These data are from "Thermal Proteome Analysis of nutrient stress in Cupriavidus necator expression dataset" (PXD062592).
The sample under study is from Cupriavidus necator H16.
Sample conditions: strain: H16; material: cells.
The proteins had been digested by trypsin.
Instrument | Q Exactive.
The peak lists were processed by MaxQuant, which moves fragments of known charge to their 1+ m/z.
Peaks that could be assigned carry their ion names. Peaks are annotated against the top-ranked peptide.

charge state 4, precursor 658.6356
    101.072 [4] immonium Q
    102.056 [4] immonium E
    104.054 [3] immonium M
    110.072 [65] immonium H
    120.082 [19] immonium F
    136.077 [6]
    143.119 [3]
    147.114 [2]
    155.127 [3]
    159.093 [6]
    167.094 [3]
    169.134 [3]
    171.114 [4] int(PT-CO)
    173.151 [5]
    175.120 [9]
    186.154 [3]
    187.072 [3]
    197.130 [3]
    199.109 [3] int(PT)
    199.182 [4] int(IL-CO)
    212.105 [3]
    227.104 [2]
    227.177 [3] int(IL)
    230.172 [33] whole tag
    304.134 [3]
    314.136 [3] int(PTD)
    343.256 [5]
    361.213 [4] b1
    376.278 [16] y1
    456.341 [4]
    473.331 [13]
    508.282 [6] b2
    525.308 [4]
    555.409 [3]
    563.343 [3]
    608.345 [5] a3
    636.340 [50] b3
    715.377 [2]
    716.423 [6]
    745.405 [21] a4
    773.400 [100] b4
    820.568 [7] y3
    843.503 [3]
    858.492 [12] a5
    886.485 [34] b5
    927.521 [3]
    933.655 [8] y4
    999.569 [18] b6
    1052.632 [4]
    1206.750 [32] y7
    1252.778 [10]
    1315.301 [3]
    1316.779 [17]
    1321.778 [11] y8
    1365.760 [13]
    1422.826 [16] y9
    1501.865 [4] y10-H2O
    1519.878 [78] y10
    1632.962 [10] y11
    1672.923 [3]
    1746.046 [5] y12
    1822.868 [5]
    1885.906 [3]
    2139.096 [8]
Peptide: (+229.16)-MFQHILLPTDGSELSK(+229.16)K(+229.16)
Confidence: high, 99%
Molecular formula: C111[13C]12H202N25[15N]3O32S; Calculated mass: 2630.5074 Da; Mass error: +2.2 ppm; Explained intensity: 78%; Bonds covered: 13 of 16; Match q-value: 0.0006; Organism: Cupriavidus necator; Observed mass: 2630.513 Da